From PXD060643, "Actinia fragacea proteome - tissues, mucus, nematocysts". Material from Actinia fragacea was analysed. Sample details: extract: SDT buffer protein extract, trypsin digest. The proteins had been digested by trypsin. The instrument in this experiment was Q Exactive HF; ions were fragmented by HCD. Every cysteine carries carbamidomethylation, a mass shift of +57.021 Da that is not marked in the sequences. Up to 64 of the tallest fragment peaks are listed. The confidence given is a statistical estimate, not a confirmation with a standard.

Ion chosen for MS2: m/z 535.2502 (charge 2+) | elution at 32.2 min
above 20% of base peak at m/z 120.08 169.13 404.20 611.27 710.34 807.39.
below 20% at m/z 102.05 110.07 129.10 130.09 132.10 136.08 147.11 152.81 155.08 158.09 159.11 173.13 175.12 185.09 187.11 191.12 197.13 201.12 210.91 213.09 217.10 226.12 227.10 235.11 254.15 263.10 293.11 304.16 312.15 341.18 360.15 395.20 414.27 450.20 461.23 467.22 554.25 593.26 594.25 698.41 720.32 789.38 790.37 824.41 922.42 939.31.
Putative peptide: FDPVGSYER
Chance of being right: 99%
Lower-ranked matches: n/a
Modified residues: none
Intensity explained: 88%
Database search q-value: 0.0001
Specificity: one end was not made by the enzyme
Order not shown by the fragments: none
Annotation: y1 +R at 175.12 | y2 +E at 304.16 | y3 +Y at 467.22 | y4 +S at 554.25 | y5 +G at 611.27 | y6 +V at 710.34 | y7 +P at 807.39 | y7²⁺ at 404.20 | y8 +D at 922.42 | b2 +FD at 263.10 | b3 +P at 360.15 | y1-NH3 at 158.09 | y3-NH3 at 450.20 | y5-H2O at 593.26 | y5-NH3 at 594.25 | y7-H2O at 789.38 | y7-NH3 at 790.37 | y7-H2O²⁺ at 395.20 | a2 at 235.11 | PV-CO internal at 169.13 | DP-CO internal at 185.09 | PV internal at 197.13 | DP internal at 213.09 | PVG internal at 254.15 | YE internal at 293.11 | DPV internal at 312.15 | PVGS internal at 341.18 | E immonium at 102.05 | F immonium at 120.08 | Y immonium at 136.08